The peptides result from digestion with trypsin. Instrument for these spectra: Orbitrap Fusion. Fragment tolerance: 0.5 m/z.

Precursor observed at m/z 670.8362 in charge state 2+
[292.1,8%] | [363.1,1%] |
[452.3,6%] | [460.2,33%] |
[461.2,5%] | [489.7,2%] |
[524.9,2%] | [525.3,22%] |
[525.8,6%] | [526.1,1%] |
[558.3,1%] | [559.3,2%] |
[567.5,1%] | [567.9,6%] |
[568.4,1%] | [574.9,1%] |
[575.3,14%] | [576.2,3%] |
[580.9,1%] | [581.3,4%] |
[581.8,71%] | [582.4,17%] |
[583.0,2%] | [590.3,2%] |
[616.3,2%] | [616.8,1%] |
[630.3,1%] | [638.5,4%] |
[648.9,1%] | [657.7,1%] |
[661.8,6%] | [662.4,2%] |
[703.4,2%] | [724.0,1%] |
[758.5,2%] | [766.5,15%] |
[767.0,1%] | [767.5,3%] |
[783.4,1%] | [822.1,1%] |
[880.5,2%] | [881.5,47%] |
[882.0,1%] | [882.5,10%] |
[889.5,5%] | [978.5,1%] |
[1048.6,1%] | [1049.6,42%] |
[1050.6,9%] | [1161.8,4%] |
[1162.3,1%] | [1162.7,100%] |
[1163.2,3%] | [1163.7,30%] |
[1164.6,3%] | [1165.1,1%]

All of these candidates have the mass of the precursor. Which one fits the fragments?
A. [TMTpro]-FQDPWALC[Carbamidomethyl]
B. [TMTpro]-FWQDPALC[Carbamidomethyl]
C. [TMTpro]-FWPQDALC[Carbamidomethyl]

[TMTpro]-FWQDPALC[Carbamidomethyl], candidate B. The matched b and y ions number 7 for A, 13 for B and 9 for C.

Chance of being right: 99%
Peak assignments: y2 = 292.1 | b1 = 452.3 | y4 = 460.2 | y4 M+1 = 461.2 | y5 = 575.3 | y5 M+1 = 576.2 | b2 = 638.5 | parent-H2O++ = 661.8 | y6 = 703.4 | b3 = 766.5 | b4 = 881.5 | y7 = 889.5 | b5 = 978.5 | b6 = 1049.6 | b6 M+1 = 1050.6 | b7 = 1162.7